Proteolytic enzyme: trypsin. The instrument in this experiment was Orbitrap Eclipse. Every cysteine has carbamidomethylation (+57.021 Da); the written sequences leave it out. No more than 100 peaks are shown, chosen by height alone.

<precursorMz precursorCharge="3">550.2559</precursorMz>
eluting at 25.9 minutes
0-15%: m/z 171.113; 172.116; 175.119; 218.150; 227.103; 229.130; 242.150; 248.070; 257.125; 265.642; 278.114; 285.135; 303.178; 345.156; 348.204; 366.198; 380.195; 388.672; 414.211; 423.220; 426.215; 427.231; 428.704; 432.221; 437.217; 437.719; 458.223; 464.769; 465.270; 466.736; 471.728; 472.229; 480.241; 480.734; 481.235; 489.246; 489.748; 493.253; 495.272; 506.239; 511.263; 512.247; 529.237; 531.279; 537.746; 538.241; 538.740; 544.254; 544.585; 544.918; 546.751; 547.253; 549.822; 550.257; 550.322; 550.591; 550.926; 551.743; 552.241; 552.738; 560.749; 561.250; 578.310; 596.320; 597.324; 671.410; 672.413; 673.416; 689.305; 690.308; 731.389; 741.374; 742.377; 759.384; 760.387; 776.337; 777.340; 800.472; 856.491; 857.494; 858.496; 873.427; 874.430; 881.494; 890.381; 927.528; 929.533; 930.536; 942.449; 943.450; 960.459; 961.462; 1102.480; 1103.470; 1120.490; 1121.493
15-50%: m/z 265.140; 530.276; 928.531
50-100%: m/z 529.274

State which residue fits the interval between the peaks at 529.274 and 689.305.
The gap is 160.031, which matches cysteine (C) with carbamidomethylation, residue mass 160.031.

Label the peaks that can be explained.
175.119,y1
303.178,y3
432.221,y4
529.274,y5
265.140,y5++
689.305,y6
345.156,y6++
776.337,y7
388.672,y7++
890.381,y8
348.204,b3
495.272,b4
596.320,b5
759.384,b6
380.195,b6++
873.427,b7
437.217,b7++
960.459,b8
480.734,b8++
1120.490,b9
560.749,b9++
229.130,y2-NH3
414.211,y4-H2O
511.263,y5-H2O
512.247,y5-NH3
578.310,b5-H2O
741.374,b6-H2O
428.704,b7-NH3++
942.449,b8-H2O
471.728,b8-H2O++
1102.480,b9-H2O
1103.470,b9-NH3
731.389,a6
544.254,precursor-H2O+++
544.585,precursor-NH3+++
550.257,precursor+++
227.103,internal PE
248.070,internal SC
278.114,internal YN
285.135,internal HF
265.642,y5++ iso1
437.719,b7++ iso1
472.229,b8-H2O++ iso1
481.235,b8++ iso1
530.276,y5 iso1
531.279,y5 iso2
544.918,precursor-NH3+++ iso1
550.591,precursor+++ iso1
550.926,precursor+++ iso2
561.250,b9++ iso1
597.324,b5 iso1
690.308,y6 iso1
742.377,b6-H2O iso1
760.387,b6 iso1
777.340,y7 iso1
874.430,b7 iso1
943.450,b8-H2O iso1
961.462,b8 iso1
1121.493,b9 iso1

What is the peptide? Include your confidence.
PLHFTYNSCPEGAR, 0.99

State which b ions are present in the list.
b3, b4, b5, b6, b7, b8 and b9.

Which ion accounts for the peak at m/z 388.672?
The signal at m/z 388.672 corresponds to y7++, namely the last 7 residues (SCPEGAR), charge 2+.